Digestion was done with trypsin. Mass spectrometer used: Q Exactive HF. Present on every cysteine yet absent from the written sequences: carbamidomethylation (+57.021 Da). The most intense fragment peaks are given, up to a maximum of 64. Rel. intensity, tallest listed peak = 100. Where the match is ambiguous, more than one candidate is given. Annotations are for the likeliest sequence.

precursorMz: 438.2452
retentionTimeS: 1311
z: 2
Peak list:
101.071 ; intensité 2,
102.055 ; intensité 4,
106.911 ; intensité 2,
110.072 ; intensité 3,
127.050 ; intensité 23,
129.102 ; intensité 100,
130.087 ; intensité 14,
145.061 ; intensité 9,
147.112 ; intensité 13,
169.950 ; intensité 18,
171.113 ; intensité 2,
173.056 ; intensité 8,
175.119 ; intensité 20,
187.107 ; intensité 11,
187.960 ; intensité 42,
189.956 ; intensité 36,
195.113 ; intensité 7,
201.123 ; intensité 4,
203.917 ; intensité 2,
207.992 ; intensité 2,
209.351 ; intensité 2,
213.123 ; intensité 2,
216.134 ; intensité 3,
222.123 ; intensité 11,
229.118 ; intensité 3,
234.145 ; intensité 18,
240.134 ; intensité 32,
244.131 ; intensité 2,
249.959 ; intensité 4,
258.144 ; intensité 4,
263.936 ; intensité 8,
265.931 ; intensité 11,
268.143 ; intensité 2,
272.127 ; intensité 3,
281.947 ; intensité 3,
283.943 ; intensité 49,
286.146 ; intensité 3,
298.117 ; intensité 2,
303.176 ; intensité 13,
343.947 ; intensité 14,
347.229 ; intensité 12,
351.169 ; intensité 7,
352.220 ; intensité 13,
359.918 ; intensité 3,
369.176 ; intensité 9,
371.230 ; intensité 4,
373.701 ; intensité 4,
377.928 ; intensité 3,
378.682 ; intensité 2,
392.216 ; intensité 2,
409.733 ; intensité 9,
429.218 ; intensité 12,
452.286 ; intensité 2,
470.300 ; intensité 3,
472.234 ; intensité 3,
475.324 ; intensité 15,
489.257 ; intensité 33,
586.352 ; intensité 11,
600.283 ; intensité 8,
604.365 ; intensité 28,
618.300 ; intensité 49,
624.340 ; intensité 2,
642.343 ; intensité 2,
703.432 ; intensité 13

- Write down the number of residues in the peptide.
  8 amino acid residues.

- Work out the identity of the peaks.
  147.112 y1 +K; 234.145 y2 +S; 347.229 y3 +L; 475.324 y4 +K; 604.365 y5 +E; 703.432 y6 +V; 352.220 y6++; 409.733 y7++ +D; 173.056 b2 +GD; 272.127 b3 +V; 642.343 b6 +EKL; 129.102 y1-H2O; 130.087 y1-NH3; 216.134 y2-H2O; 586.352 y5-H2O; 624.340 b6-H2O; 145.061 a2; 244.131 a3; 371.230 int EKL; 470.300 int VEKL; 102.055 imm(E)

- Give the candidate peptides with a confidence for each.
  {"GDVEKLSK": 0.99}